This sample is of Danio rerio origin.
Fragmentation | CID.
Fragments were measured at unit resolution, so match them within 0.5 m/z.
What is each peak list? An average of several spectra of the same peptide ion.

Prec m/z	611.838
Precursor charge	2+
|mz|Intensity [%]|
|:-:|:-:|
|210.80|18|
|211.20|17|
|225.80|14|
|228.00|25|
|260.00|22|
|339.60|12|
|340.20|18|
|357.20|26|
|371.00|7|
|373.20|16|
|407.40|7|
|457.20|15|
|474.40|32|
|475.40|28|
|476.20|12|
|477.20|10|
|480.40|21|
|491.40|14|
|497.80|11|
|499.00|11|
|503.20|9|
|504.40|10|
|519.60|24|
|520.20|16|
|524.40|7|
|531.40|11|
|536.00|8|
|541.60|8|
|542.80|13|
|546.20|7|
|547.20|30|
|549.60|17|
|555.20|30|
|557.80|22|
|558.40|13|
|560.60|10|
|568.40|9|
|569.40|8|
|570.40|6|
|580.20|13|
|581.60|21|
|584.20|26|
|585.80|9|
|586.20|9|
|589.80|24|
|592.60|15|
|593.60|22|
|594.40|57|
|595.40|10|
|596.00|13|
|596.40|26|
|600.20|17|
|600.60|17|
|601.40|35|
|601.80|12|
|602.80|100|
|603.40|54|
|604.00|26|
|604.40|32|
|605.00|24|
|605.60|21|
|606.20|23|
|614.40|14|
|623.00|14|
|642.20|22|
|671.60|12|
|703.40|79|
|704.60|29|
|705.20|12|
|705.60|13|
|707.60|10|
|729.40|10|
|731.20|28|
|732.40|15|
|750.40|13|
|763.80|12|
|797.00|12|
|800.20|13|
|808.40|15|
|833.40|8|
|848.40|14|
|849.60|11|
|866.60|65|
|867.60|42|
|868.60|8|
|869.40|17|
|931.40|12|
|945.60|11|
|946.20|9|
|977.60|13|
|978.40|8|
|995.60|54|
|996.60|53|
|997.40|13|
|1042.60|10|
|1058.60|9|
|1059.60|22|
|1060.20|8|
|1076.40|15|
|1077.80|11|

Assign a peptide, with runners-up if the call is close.
LNEYTQTILK
ID confidence: 99%

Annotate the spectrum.
373.20 y3
474.40 y4
703.40 y6
866.60 y7
995.60 y8
555.20 y9++
357.20 b3
520.20 b4
977.60 y8-H2O
546.20 y9-H2O++
211.20 b2-NH3
340.20 b3-NH3
503.20 b4-NH3
833.40 b7-NH3
1058.60 b9-H2O
1059.60 b9-NH3
602.80 precursor-H2O++
704.60 y6 13C
867.60 y7 13C
978.40 y8-H2O 13C

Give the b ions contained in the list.
b3 and b4.